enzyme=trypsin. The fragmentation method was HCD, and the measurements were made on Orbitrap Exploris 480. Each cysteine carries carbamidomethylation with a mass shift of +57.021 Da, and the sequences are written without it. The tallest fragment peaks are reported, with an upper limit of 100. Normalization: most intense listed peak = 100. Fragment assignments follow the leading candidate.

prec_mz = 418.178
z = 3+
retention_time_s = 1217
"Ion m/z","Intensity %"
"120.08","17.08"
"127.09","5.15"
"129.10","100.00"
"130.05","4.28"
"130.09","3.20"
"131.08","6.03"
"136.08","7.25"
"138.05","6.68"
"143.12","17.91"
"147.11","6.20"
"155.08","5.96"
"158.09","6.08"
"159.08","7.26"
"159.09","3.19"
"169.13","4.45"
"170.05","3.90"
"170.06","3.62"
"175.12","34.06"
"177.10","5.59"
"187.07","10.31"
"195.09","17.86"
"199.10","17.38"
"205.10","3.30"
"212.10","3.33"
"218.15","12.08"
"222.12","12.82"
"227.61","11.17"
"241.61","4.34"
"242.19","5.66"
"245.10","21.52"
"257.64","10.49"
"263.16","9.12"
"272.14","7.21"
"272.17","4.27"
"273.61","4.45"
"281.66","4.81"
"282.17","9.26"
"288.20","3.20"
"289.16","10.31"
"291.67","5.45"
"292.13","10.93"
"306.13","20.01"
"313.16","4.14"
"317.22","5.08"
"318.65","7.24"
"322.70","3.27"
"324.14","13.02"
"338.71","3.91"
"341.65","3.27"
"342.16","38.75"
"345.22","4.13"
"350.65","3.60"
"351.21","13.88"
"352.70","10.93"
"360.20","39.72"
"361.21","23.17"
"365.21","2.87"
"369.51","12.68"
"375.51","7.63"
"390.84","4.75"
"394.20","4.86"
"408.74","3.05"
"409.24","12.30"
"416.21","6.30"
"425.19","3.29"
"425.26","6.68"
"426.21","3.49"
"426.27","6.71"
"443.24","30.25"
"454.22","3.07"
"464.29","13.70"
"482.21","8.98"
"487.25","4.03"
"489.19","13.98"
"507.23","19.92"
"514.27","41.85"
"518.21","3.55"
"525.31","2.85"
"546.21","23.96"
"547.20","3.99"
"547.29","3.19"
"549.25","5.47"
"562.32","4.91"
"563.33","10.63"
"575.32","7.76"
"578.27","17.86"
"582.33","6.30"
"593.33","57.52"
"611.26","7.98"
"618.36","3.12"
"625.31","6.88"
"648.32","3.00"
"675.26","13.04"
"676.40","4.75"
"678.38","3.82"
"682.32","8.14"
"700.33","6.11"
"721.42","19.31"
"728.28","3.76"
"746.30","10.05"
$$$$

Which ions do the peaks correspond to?
y1	175.12
y2	289.16
y3	360.20
y5	578.27
b2	195.09
b3	342.16
b4	489.19
b4++	245.10
b5	546.21
b5++	273.61
b6	675.26
y1-NH3	158.09
y2-NH3	272.14
b3-H2O	324.14
b4-CH4SO	425.19
b5-CH4SO	482.21
b6-CH4SO	611.26
immonium F	120.08

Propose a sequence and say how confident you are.
HGFM[Oxidation]GESMANR
Confidence: 99%

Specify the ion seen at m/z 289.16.
The signal at m/z 289.16 corresponds to y2, namely the last 2 residues (NR), charge 1+.